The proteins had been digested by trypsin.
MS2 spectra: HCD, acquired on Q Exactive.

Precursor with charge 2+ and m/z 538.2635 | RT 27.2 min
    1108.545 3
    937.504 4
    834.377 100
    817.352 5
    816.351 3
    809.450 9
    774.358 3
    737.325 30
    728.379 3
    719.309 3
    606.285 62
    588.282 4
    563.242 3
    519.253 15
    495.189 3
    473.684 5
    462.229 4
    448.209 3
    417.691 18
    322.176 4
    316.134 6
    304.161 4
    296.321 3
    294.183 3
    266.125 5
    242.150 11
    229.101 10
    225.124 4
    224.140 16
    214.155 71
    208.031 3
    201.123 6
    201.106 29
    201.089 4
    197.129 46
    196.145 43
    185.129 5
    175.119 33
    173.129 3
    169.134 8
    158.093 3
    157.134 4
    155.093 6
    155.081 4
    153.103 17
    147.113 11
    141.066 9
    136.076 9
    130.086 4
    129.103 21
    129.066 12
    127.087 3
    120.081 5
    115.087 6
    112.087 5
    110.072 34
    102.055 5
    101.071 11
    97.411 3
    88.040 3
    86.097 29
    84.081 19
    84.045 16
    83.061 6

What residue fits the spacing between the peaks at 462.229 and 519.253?
Measured gap 57.024 versus residue mass 57.021: a match to glycine (G).

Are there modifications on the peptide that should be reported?
Negative.

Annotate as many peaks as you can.
175.12 is y1, 304.16 is y2, 462.23 is y4, 519.25 is y5, 606.29 is y6, 737.33 is y7, 834.38 is y8, 417.69 is y8²⁺, 242.15 is b2, 158.09 is y1-NH3, 719.31 is y7-H2O, 817.35 is y8-NH3, 224.14 is b2-H2O, 225.12 is b2-NH3, 322.18 is b3-NH3, 101.07 is a1, 214.16 is a2, 201.09 is internal AE, 201.11 is internal PM-CO, 229.10 is internal PM, 316.13 is internal PMS, 84.05 is imm. E-H2O, 86.10 is imm. L/I, 102.06 is imm. E, 112.09 is imm. R-NH3

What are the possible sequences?
QLPMSGSAER, 99%